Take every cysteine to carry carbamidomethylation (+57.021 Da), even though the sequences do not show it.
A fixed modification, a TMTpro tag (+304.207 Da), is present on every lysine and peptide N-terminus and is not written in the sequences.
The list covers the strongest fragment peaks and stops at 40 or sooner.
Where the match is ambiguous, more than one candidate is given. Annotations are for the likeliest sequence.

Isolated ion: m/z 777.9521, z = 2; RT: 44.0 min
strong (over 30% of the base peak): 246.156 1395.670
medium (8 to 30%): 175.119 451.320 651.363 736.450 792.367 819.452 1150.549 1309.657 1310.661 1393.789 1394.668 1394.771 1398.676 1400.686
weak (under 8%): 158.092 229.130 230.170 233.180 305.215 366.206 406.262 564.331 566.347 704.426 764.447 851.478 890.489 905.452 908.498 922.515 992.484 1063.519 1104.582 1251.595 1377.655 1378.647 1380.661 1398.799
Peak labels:
305.22 → intact tag
451.32 → y1
566.35 → y2
704.43 → b4
736.45 → y4
819.45 → b5
851.48 → y5
890.49 → b6
922.52 → y6
1104.58 → b8
Top candidate: NTLADAVDK
Confidence in the match: 90%
Modified residues: only the fixed ones; Chemical formula: C55[13C]14H117N13[15N]4O22; Explained intensity: 15%; Cleavages seen: 6 of 8; From protein: Transformation/transcription domain-associated protein (Trrap, Q80YV3); Residues whose order the peaks leave open: N1-L3

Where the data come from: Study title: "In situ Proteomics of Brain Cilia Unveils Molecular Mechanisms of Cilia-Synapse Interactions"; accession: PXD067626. Material from Mus musculus was analysed. The sample: extract: streptavidin-enriched biotinylated proteins; fraction: fraction 4. The digest was prepared with trypsin. Precursors were fragmented using HCD.